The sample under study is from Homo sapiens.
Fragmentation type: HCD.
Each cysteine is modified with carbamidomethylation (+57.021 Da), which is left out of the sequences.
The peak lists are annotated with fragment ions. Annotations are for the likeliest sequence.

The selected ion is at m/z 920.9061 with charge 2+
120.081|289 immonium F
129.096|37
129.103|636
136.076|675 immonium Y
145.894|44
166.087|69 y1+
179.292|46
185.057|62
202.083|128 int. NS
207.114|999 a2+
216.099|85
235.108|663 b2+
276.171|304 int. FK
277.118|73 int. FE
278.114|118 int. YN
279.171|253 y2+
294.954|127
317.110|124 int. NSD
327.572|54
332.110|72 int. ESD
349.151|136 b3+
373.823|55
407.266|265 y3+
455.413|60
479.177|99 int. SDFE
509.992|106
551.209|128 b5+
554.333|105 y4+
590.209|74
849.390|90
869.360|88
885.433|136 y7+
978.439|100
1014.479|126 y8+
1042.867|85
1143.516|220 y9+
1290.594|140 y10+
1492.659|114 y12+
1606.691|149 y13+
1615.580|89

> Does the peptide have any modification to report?
The answer is no.

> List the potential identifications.
AYNSDFEESDEFKLF, very strong

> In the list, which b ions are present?
b2, b3 and b5.

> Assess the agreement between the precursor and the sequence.
The calculated m/z equals 920.8992; accordingly, the error equals +7.5 ppm.